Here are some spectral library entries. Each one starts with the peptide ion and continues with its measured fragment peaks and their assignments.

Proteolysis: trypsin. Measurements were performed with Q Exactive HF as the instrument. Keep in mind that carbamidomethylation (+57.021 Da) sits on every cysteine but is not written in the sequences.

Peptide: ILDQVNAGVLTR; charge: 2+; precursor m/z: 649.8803
143.118; 0.08
175.119; 0.47 "y1"
187.107; 0.25
199.180; 0.70 "a2"
200.139; 0.24 "internal-QV-CO"
201.123; 0.14
215.139; 0.08 "internal-LT"
227.176; 0.27 "b2"
228.134; 0.26 "internal-QV"
244.092; 0.17 "internal-DQ"
286.176; 0.34
341.217; 0.14 "internal-AGVL"
357.176; 0.09 "internal-LDQ"
389.251; 0.04 "y3"
545.341; 0.24 "y5"
616.377; 0.16 "y6"
730.420; 1.00 "y7"
829.488; 0.45 "y8"
844.399; 0.09
913.510; 0.58
957.529; 0.12
1072.576; 0.86 "y10"
Reliability: fairly high

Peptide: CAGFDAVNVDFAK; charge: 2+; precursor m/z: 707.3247
141.065; 0.16
143.118; 0.09 "internal-AV-CO"
147.112; 0.08 "y1"
169.096; 0.04
171.112; 0.09 "internal-AV"
175.118; 0.46
187.053; 0.04
197.128; 0.04
201.123; 0.10 "y2-NH3"
204.079; 1.00 "a2"
228.133; 0.04
232.074; 0.74 "b2"
289.095; 0.88 "b3"
365.217; 0.15 "y3"
408.169; 0.15
480.243; 0.33 "y4"
592.838; 0.18
650.351; 0.23
693.356; 0.43 "y6"
756.425; 0.09
783.509; 0.09
792.422; 0.18 "y7"
863.461; 0.28 "y8"
978.484; 0.52 "y9"
1125.553; 0.08 "y10"
1182.577; 0.55 "y11"
Reliability: high